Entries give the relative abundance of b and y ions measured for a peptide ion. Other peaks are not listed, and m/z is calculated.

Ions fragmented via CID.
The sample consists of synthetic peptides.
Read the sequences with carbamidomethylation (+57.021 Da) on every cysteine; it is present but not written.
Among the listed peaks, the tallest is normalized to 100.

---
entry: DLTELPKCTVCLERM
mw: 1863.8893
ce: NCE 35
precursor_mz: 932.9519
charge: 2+
peak_list:
  - {moz: 306.159, rel: 2, label: "y2"}
  - {moz: 330.166, rel: 1, label: "b3"}
  - {moz: 399.224, rel: 1, label: "b7++"}
  - {moz: 435.202, rel: 1, label: "y3"}
  - {moz: 454.720, rel: 1, label: "y7++"}
  - {moz: 459.209, rel: 4, label: "b4"}
  - {moz: 479.239, rel: 1, label: "b8++"}
  - {moz: 534.735, rel: 1, label: "y8++"}
  - {moz: 548.286, rel: 2, label: "y4"}
  - {moz: 572.293, rel: 3, label: "b5"}
  - {moz: 579.297, rel: 1, label: "b10++"}
  - {moz: 598.783, rel: 3, label: "y9++"}
  - {moz: 647.309, rel: 21, label: "y10++"}
  - {moz: 659.312, rel: 1, label: "b11++"}
  - {moz: 669.345, rel: 1, label: "b6"}
  - {moz: 703.851, rel: 14, label: "y11++"}
  - {moz: 708.317, rel: 8, label: "y5"}
  - {moz: 768.373, rel: 4, label: "y12++"}
  - {moz: 780.376, rel: 1, label: "b13++"}
  - {moz: 797.440, rel: 4, label: "b7"}
  - {moz: 807.385, rel: 4, label: "y6"}
  - {moz: 818.896, rel: 7, label: "y13++"}
  - {moz: 858.426, rel: 7, label: "b14++"}
  - {moz: 875.438, rel: 16, label: "y14++"}
  - {moz: 908.433, rel: 9, label: "y7"}
  - {moz: 957.471, rel: 1, label: "b8"}
  - {moz: 1058.519, rel: 1, label: "b9"}
  - {moz: 1068.464, rel: 22, label: "y8"}
  - {moz: 1157.587, rel: 1, label: "b10"}
  - {moz: 1196.558, rel: 5, label: "y9"}
  - {moz: 1293.611, rel: 100, label: "y10"}
  - {moz: 1317.618, rel: 1, label: "b11"}
  - {moz: 1406.695, rel: 7, label: "y11"}
  - {moz: 1430.702, rel: 1, label: "b12"}
  - {moz: 1535.738, rel: 2, label: "y12"}
  - {moz: 1559.744, rel: 1, label: "b13"}
  - {moz: 1636.786, rel: 1, label: "y13"}
  - {moz: 1715.845, rel: 1, label: "b14"}

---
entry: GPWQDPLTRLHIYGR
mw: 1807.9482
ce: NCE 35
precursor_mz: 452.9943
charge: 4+
peak_list:
  - {moz: 155.081, rel: 2, label: "b2"}
  - {moz: 175.119, rel: 1, label: "y1"}
  - {moz: 198.106, rel: 1, label: "y3++"}
  - {moz: 232.140, rel: 1, label: "y2"}
  - {moz: 254.648, rel: 2, label: "y4++"}
  - {moz: 305.515, rel: 1, label: "y7+++"}
  - {moz: 323.177, rel: 1, label: "y5++"}
  - {moz: 339.198, rel: 1, label: "y8+++"}
  - {moz: 341.161, rel: 3, label: "b3"}
  - {moz: 376.893, rel: 1, label: "y9+++"}
  - {moz: 395.204, rel: 3, label: "y3"}
  - {moz: 409.244, rel: 100, label: "y10+++"}
  - {moz: 434.563, rel: 3, label: "b11+++"}
  - {moz: 447.586, rel: 3, label: "y11+++"}
  - {moz: 469.219, rel: 1, label: "b4"}
  - {moz: 472.258, rel: 1, label: "b12+++"}
  - {moz: 490.272, rel: 13, label: "y12+++"}
  - {moz: 508.288, rel: 5, label: "y4"}
  - {moz: 508.293, rel: 5, label: "y8++"}
  - {moz: 526.270, rel: 1, label: "b9++"}
  - {moz: 526.612, rel: 1, label: "b13+++"}
  - {moz: 545.619, rel: 1, label: "b14+++"}
  - {moz: 564.835, rel: 2, label: "y9++"}
  - {moz: 584.246, rel: 13, label: "b5"}
  - {moz: 613.362, rel: 4, label: "y10++"}
  - {moz: 645.347, rel: 1, label: "y5"}
  - {moz: 651.341, rel: 5, label: "b11++"}
  - {moz: 670.875, rel: 2, label: "y11++"}
  - {moz: 681.299, rel: 1, label: "b6"}
  - {moz: 707.883, rel: 1, label: "b12++"}
  - {moz: 734.905, rel: 1, label: "y12++"}
  - {moz: 758.431, rel: 1, label: "y6"}
  - {moz: 794.383, rel: 1, label: "b7"}
  - {moz: 1164.616, rel: 1, label: "b10"}

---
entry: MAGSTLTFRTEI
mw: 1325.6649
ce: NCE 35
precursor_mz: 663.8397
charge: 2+
peak_list:
  - {moz: 203.085, rel: 4, label: "b2"}
  - {moz: 260.106, rel: 4, label: "b3"}
  - {moz: 261.145, rel: 3, label: "y2"}
  - {moz: 347.138, rel: 5, label: "b4"}
  - {moz: 362.192, rel: 5, label: "y3"}
  - {moz: 383.708, rel: 1, label: "y6++"}
  - {moz: 440.250, rel: 2, label: "y7++"}
  - {moz: 448.186, rel: 9, label: "b5"}
  - {moz: 483.247, rel: 4, label: "b9++"}
  - {moz: 490.774, rel: 4, label: "y8++"}
  - {moz: 518.293, rel: 30, label: "y4"}
  - {moz: 534.290, rel: 15, label: "y9++"}
  - {moz: 561.270, rel: 13, label: "b6"}
  - {moz: 562.801, rel: 16, label: "y10++"}
  - {moz: 598.292, rel: 100, label: "b11++"}
  - {moz: 598.320, rel: 100, label: "y11++"}
  - {moz: 766.409, rel: 45, label: "y6"}
  - {moz: 809.386, rel: 10, label: "b8"}
  - {moz: 879.493, rel: 42, label: "y7"}
  - {moz: 965.487, rel: 18, label: "b9"}
  - {moz: 980.541, rel: 15, label: "y8"}
  - {moz: 1066.535, rel: 8, label: "b10"}
  - {moz: 1067.573, rel: 10, label: "y9"}
  - {moz: 1124.595, rel: 16, label: "y10"}
  - {moz: 1195.578, rel: 6, label: "b11"}
  - {moz: 1195.632, rel: 6, label: "y11"}

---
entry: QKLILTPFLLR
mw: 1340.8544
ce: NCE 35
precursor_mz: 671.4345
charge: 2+
peak_list:
  - {moz: 257.161, rel: 7, label: "b2"}
  - {moz: 288.203, rel: 2, label: "y2"}
  - {moz: 298.710, rel: 1, label: "b5++"}
  - {moz: 323.208, rel: 1, label: "y5++"}
  - {moz: 349.234, rel: 1, label: "b6++"}
  - {moz: 370.245, rel: 29, label: "b3"}
  - {moz: 373.732, rel: 2, label: "y6++"}
  - {moz: 401.287, rel: 4, label: "y3"}
  - {moz: 430.274, rel: 3, label: "y7++"}
  - {moz: 471.295, rel: 7, label: "b8++"}
  - {moz: 483.329, rel: 17, label: "b4"}
  - {moz: 527.837, rel: 9, label: "b9++"}
  - {moz: 543.358, rel: 3, label: "y9++"}
  - {moz: 548.355, rel: 4, label: "y4"}
  - {moz: 584.379, rel: 3, label: "b10++"}
  - {moz: 596.413, rel: 14, label: "b5"}
  - {moz: 607.405, rel: 10, label: "y10++"}
  - {moz: 645.408, rel: 63, label: "y5"}
  - {moz: 697.461, rel: 9, label: "b6"}
  - {moz: 746.456, rel: 86, label: "y6"}
  - {moz: 794.513, rel: 1, label: "b7"}
  - {moz: 859.540, rel: 100, label: "y7"}
  - {moz: 941.582, rel: 1, label: "b8"}
  - {moz: 972.624, rel: 66, label: "y8"}
  - {moz: 1054.666, rel: 2, label: "b9"}
  - {moz: 1085.708, rel: 62, label: "y9"}
  - {moz: 1167.750, rel: 4, label: "b10"}
  - {moz: 1213.803, rel: 2, label: "y10"}

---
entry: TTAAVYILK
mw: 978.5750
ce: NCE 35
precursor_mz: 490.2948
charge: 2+
peak_list:
  - {moz: 147.113, rel: 1, label: "y1"}
  - {moz: 203.103, rel: 28, label: "b2"}
  - {moz: 260.197, rel: 2, label: "y2"}
  - {moz: 274.140, rel: 3, label: "b3"}
  - {moz: 318.210, rel: 1, label: "y5++"}
  - {moz: 345.177, rel: 6, label: "b4"}
  - {moz: 353.729, rel: 1, label: "y6++"}
  - {moz: 373.281, rel: 3, label: "y3"}
  - {moz: 389.247, rel: 4, label: "y7++"}
  - {moz: 439.771, rel: 4, label: "y8++"}
  - {moz: 444.245, rel: 6, label: "b5"}
  - {moz: 536.344, rel: 15, label: "y4"}
  - {moz: 607.309, rel: 1, label: "b6"}
  - {moz: 635.413, rel: 16, label: "y5"}
  - {moz: 706.450, rel: 26, label: "y6"}
  - {moz: 720.393, rel: 2, label: "b7"}
  - {moz: 777.487, rel: 100, label: "y7"}
  - {moz: 833.477, rel: 2, label: "b8"}
  - {moz: 878.535, rel: 2, label: "y8"}

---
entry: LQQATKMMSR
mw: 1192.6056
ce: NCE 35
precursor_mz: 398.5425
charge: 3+
peak_list:
  - {moz: 175.119, rel: 2, label: "y1"}
  - {moz: 197.099, rel: 1, label: "y3++"}
  - {moz: 242.150, rel: 29, label: "b2"}
  - {moz: 262.151, rel: 8, label: "y2"}
  - {moz: 262.620, rel: 8, label: "y4++"}
  - {moz: 326.667, rel: 8, label: "y5++"}
  - {moz: 335.698, rel: 3, label: "b6++"}
  - {moz: 370.208, rel: 4, label: "b3"}
  - {moz: 377.191, rel: 9, label: "y6++"}
  - {moz: 393.191, rel: 29, label: "y3"}
  - {moz: 401.218, rel: 1, label: "b7++"}
  - {moz: 412.710, rel: 19, label: "y7++"}
  - {moz: 441.246, rel: 2, label: "b4"}
  - {moz: 466.738, rel: 1, label: "b8++"}
  - {moz: 476.739, rel: 100, label: "y8++"}
  - {moz: 510.254, rel: 1, label: "b9++"}
  - {moz: 524.232, rel: 19, label: "y4"}
  - {moz: 540.768, rel: 42, label: "y9++"}
  - {moz: 542.293, rel: 11, label: "b5"}
  - {moz: 652.327, rel: 1, label: "y5"}
  - {moz: 670.388, rel: 2, label: "b6"}
  - {moz: 753.375, rel: 1, label: "y6"}
  - {moz: 801.429, rel: 1, label: "b7"}
  - {moz: 824.412, rel: 1, label: "y7"}
  - {moz: 952.470, rel: 1, label: "y8"}

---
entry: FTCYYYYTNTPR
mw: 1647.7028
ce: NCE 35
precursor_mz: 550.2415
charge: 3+
peak_list:
  - {moz: 175.119, rel: 8, label: "y1"}
  - {moz: 187.113, rel: 3, label: "y3++"}
  - {moz: 244.135, rel: 1, label: "y4++"}
  - {moz: 249.123, rel: 21, label: "b2"}
  - {moz: 272.172, rel: 7, label: "y2"}
  - {moz: 294.659, rel: 7, label: "y5++"}
  - {moz: 373.219, rel: 11, label: "y3"}
  - {moz: 376.190, rel: 10, label: "y6++"}
  - {moz: 409.154, rel: 11, label: "b3"}
  - {moz: 487.262, rel: 15, label: "y4"}
  - {moz: 572.217, rel: 29, label: "b4"}
  - {moz: 588.310, rel: 16, label: "y5"}
  - {moz: 620.785, rel: 7, label: "y9++"}
  - {moz: 700.801, rel: 15, label: "y10++"}
  - {moz: 735.281, rel: 44, label: "b5"}
  - {moz: 751.324, rel: 7, label: "y11++"}
  - {moz: 751.373, rel: 7, label: "y6"}
  - {moz: 898.344, rel: 100, label: "b6"}
  - {moz: 914.437, rel: 2, label: "y7"}
  - {moz: 1061.407, rel: 33, label: "b7"}
  - {moz: 1077.500, rel: 1, label: "y8"}
  - {moz: 1162.455, rel: 2, label: "b8"}